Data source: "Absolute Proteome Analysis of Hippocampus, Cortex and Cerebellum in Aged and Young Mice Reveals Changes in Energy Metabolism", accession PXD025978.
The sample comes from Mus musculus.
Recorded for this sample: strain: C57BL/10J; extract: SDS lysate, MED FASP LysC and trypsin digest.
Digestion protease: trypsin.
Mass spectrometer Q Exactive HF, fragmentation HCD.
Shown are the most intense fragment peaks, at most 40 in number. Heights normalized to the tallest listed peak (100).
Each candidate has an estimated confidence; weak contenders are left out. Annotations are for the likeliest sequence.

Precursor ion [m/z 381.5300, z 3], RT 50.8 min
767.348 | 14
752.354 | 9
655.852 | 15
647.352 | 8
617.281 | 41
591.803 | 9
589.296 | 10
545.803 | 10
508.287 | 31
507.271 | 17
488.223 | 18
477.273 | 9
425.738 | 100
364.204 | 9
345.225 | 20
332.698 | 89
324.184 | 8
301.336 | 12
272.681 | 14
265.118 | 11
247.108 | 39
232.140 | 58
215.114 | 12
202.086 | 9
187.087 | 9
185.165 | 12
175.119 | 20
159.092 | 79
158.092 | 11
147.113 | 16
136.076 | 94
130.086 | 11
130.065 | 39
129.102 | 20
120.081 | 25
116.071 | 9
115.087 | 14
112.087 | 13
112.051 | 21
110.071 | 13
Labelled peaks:
175.119,y1 +R
232.140,y2 +G
345.225,y3 +I
508.287,y4 +Y
332.698,y5++ +R
425.738,y6++ +W
507.271,y7++ +Y
158.092,y1-NH3
215.114,y2-NH3
324.184,y5-NH3++
617.281,b4-H2O
265.118,a2
112.087,imm. R-NH3
136.076,imm. Y
159.092,imm. W
Matches:
* EYWRYIGR, 0.99
Modified residues: none | Molecular formula: C54H75N15O13 | Calculated monoisotopic mass: 1141.5669 Da | Cleavages seen: 7 of 7 | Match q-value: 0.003 | Protein: Protein farnesyltransferase/geranylgeranyltransferase type-1 subunit alpha (Fnta, Q61239) | Stretches of unproven order: none